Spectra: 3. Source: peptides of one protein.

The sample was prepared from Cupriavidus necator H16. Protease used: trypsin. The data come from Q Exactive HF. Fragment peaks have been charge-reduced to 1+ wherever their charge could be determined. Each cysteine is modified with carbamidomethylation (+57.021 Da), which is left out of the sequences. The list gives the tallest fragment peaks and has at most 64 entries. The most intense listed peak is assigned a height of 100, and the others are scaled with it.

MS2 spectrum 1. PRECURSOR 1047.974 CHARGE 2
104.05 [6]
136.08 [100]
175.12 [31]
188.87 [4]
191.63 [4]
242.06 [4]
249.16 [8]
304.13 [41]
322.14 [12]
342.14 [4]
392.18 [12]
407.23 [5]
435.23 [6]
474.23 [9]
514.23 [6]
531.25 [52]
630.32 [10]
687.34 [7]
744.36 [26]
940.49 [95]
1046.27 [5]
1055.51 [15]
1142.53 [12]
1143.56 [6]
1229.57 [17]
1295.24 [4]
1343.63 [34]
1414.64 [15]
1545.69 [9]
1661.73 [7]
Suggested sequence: GTYLDMANSSDPVGGVGPSDR [0.99]
Identified fragments: {"175.12": "y1", "474.23": "y4", "531.25": "y5", "630.32": "y6", "687.34": "y7", "744.36": "y8", "940.49": "y10", "1055.51": "y11", "1142.53": "y12", "1229.57": "y13", "1343.63": "y14", "1414.64": "y15", "1545.69": "y16", "322.14": "b3", "435.23": "b4", "514.23": "y5-17", "304.13": "b3-18", "407.23": "a4", "392.18": "YLD internal", "104.05": "Imm-M", "136.08": "Imm-Y"}

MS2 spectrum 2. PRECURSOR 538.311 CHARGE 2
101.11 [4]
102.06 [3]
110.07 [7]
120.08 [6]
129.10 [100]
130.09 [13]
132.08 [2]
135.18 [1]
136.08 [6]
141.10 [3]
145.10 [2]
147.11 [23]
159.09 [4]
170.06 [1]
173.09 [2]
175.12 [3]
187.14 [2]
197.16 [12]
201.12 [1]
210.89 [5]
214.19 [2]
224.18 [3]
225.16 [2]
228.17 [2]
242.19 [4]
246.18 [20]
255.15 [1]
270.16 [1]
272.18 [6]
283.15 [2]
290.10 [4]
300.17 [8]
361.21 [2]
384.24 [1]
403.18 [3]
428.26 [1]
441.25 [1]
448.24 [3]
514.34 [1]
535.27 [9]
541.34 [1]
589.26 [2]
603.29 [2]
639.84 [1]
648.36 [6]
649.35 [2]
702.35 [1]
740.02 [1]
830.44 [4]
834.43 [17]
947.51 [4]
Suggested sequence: KIWLSSDVK [0.99]
Identified fragments: {"147.11": "y1", "246.18": "y2", "361.21": "y3", "448.24": "y4", "535.27": "y5", "648.36": "y6", "834.43": "y7", "947.51": "y8", "242.19": "b2", "428.26": "b3", "541.34": "b4", "830.44": "b7", "129.10": "y1-18", "130.09": "y1-17", "228.17": "y2-18", "224.18": "b2-18", "225.16": "b2-17", "101.11": "a1", "214.19": "a2", "290.10": "SSD internal", "403.18": "LSSD internal", "159.09": "Imm-W"}

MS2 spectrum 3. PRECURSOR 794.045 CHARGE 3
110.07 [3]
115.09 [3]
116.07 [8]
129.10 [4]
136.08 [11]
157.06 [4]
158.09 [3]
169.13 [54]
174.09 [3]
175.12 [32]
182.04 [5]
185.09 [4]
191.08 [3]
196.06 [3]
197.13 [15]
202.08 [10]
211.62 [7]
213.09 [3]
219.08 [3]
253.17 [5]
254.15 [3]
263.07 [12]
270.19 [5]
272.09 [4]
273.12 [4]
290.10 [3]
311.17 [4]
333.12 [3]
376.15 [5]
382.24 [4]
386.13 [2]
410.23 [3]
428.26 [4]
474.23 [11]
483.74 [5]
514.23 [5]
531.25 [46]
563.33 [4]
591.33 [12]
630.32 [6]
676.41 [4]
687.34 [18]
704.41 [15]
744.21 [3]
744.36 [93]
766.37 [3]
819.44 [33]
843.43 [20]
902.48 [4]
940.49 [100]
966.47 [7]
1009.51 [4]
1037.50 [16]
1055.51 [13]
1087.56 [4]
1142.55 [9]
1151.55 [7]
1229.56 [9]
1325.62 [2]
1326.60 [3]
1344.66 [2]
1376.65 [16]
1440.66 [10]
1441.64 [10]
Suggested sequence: LRGTYLDM(+15.99)ANSSDPVGGVGPSDR [0.99]
Identified fragments: {"175.12": "y1", "474.23": "y4", "531.25": "y5", "630.32": "y6", "687.34": "y7", "744.36": "y8", "843.43": "y9", "940.49": "y10", "1055.51": "y11", "1142.55": "y12", "1229.56": "y13", "270.19": "b2", "428.26": "b4", "591.33": "b5", "704.41": "b6", "819.44": "b7", "966.47": "b8", "483.74": "b8^2", "1037.50": "b9", "1151.55": "b10", "1325.62": "b12", "1440.66": "b13", "158.09": "y1-17", "273.12": "y2-17", "514.23": "y5-17", "1326.60": "y14-17", "253.17": "b2-17", "902.48": "b8-64", "1087.56": "b10-64", "1376.65": "b13-64", "563.33": "a5", "676.41": "a6", "1009.51": "a9", "169.13": "PV-28 internal", "174.09": "NS-28 internal", "185.09": "PS internal", "197.13": "PV internal", "202.08": "NS internal", "213.09": "DP internal", "219.08": "M(+15.99)A internal", "254.15": "PVG internal", "263.07": "DM(+15.99) internal", "272.09": "SSD-18 internal", "290.10": "SSD internal", "311.17": "PVGG internal", "333.12": "M(+15.99)AN internal", "376.15": "LDM(+15.99) internal", "136.08": "Imm-Y"}

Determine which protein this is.
OmpW family protein (ompW2, Q0K538).

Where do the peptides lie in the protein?
LRGTYLDMANSSDPVGGVGPSDR (42-64), GTYLDMANSSDPVGGVGPSDR (44-64), KIWLSSDVK (182-190).

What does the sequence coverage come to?
Sequence coverage: 32/214 residues, 15%.